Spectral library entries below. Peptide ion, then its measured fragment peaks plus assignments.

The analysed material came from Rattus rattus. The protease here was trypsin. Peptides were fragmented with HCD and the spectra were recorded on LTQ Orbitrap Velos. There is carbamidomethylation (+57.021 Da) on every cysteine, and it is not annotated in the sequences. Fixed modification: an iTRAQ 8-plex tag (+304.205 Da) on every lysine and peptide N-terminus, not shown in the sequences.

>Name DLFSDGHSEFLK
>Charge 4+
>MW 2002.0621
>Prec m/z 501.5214
    420.24; 100 [b1]
    451.32; 58 [y1]
    533.32; 40 [b2]
    110.07; 31 [immonium H]
    752.39; 28
    201.18; 27
    751.39; 27
    508.34; 25
    418.29; 20
    219.19; 19
    573.28; 17 [b8-H2O++]
    153.11; 16
    524.77; 16
    939.47; 15 [b6]
    637.80; 14 [b9-H2O++]
    582.28; 13 [b8++]
    305.21; 13 [whole tag]
    203.18; 12
    538.77; 12 [b7++]
    564.40; 10 [y2]
    221.19; 10
    637.38; 10
    369.15; 9
    927.54; 9 [y5]
    205.19; 9
    505.33; 8 [a2]
    143.10; 8
    102.05; 8 [immonium E]
    882.44; 8
    167.09; 7 [internal-GH-CO]
    195.09; 7 [internal-GH]
    141.09; 7
    145.11; 7
    680.39; 7 [b3]
    662.34; 6 [y9++]
    568.29; 6
    397.15; 6 [internal-SDGH]
    147.11; 6
    613.23; 6
    646.80; 6 [b9++]
    1507.37; 5
    174.06; 5
    628.80; 5
    419.24; 5
    223.20; 4
    334.11; 4
    484.18; 4
    515.77; 4
    711.47; 4 [y3]
    742.28; 4
    864.47; 4
    619.38; 4
    595.22; 4
    720.34; 4 [b10++]
    282.12; 4 [internal-GHS]
    632.81; 3
    390.30; 3
    379.13; 3
    130.09; 3
    450.31; 3
    636.35; 3
    149.12; 3
    865.49; 3
    201.12; 3
Conf.: confident, 99%

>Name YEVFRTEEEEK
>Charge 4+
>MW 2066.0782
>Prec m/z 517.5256
    445.12; 100
    451.31; 99 [y1]
    102.06; 88 [immonium E]
    136.08; 78 [immonium Y]
    468.27; 66 [b1]
    597.32; 65 [b2]
    153.11; 60
    201.18; 55
    679.85; 45 [b8++]
    744.37; 44 [b9++]
    615.32; 36 [b7++]
    219.19; 34
    203.18; 33
    665.85; 31
    305.21; 31 [whole tag]
    580.36; 27 [y2]
    730.37; 23
    221.19; 20
    686.36; 20 [y8++]
    404.28; 19
    205.19; 19
    440.28; 18 [a1]
    145.10; 18
    562.35; 17 [y2-H2O]
    429.09; 17
    623.31; 17
    143.10; 17
    601.33; 16
    147.11; 15
    141.09; 15
    891.42; 13
    223.20; 13
    110.07; 12
    418.29; 12
    696.38; 12 [b3]
    762.38; 11
    1054.49; 11
    663.31; 11
    130.05; 10
    735.89; 10 [y9++]
    258.14; 10
    1155.54; 10
    241.08; 10
    569.32; 10 [a2]
    808.89; 9 [b10++]
    380.69; 9
    287.15; 9
    175.12; 9
    139.09; 9
    174.05; 8
    1026.49; 8
    226.16; 8 [y1++]
    863.42; 7
    149.12; 7
    792.35; 7
    1020.46; 7
    345.22; 7
    129.10; 7
    201.12; 7
    231.10; 7
    534.26; 7 [internal-FRTE]
    344.16; 7
    734.39; 6
    500.28; 6 [b5++]
Conf.: confident, 99%

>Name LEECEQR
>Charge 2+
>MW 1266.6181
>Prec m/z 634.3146
    175.12; 100 [y1]
    445.12; 95
    158.12; 67
    102.06; 51 [immonium E]
    303.18; 50 [y2]
    201.18; 50
    133.04; 49 [immonium C(cam)]
    158.09; 45 [y1-NH3]
    129.07; 36
    186.08; 34
    290.08; 32
    188.13; 32
    286.15; 31 [y2-NH3]
    243.13; 29
    159.10; 29
    203.18; 29
    141.09; 27
    418.29; 27 [b1]
    161.11; 26
    143.10; 24
    241.08; 24
    163.11; 24
    272.07; 23
    112.09; 23 [immonium R-NH3]
    215.14; 22
    269.12; 22
    262.09; 22
    145.10; 21
    268.14; 20
    154.06; 19
    199.07; 19
    240.10; 19
    380.16; 17
    252.10; 16
    244.08; 16
    157.10; 16
    401.11; 16
    547.34; 15 [b2]
    304.23; 15
    227.10; 15
    181.06; 14
    165.12; 14
    147.11; 14
    592.25; 14 [y4]
    226.12; 14
    310.10; 13
    329.15; 13
    545.33; 12
    205.19; 12
    184.13; 12
    429.09; 12
    388.75; 12
    130.09; 12
    241.13; 11
    281.68; 11
    147.08; 10
    139.09; 10
    259.09; 10
    258.11; 10
    101.07; 10 [immonium Q]
    225.13; 10
    305.21; 10 [whole tag]
    172.10; 10
    198.11; 10
Conf.: confident, 99%

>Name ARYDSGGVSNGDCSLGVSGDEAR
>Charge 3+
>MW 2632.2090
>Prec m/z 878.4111
    790.37; 100 [y8]
    445.12; 84
    634.28; 59 [y6]
    742.36; 42 [b12++]
    375.20; 32 [y3]
    405.72; 31 [b4++]
    506.26; 31 [b7++]
    903.45; 29 [y9]
    246.16; 26 [y2]
    990.49; 25 [y10]
    733.35; 22 [y7]
    555.79; 21 [b8++]
    1011.51; 21 [b7]
    656.33; 20 [b10++]
    810.44; 19 [b4]
    541.80; 19
    599.31; 18 [b9++]
    429.09; 17
    175.12; 17 [y1]
    547.25; 15 [y5]
    1150.52; 15 [y11]
    1082.59; 14 [a8]
    822.37; 14 [b13++]
    1110.58; 13 [b8]
    857.38; 12 [b14-NH3++]
    808.37; 12
    865.89; 12 [b14++]
    684.84; 12 [b11++]
    856.88; 10 [b14-H2O++]
    776.87; 9
    950.94; 8 [b16++]
    872.74; 8 [precursor-NH3+++]
    590.30; 8 [b9-H2O++]
    811.87; 7
    647.82; 7 [b10-NH3++]
    647.33; 6 [b10-H2O++]
    201.18; 6
    811.35; 6
    820.38; 6
    444.73; 6
    376.25; 6 [b1]
    133.04; 6 [immonium C(cam)]
    799.86; 6
    374.13; 6 [internal-SNGD]
    813.86; 5 [b13-NH3++]
    913.43; 5 [b15-H2O++]
    851.89; 5
    848.37; 4
    768.35; 4
    994.49; 4 [b7-NH3]
    802.87; 4
    477.75; 4 [b6++]
    954.49; 4 [b6]
    843.38; 4
    773.35; 4 [y8-NH3]
    860.40; 4
    202.08; 4 [internal-SN]
    811.48; 4
    908.43; 4
    158.09; 4 [y1-NH3]
    1165.50; 4
    617.26; 3 [y6-NH3]
    1179.64; 3
    369.73; 3
Conf.: confident, 99%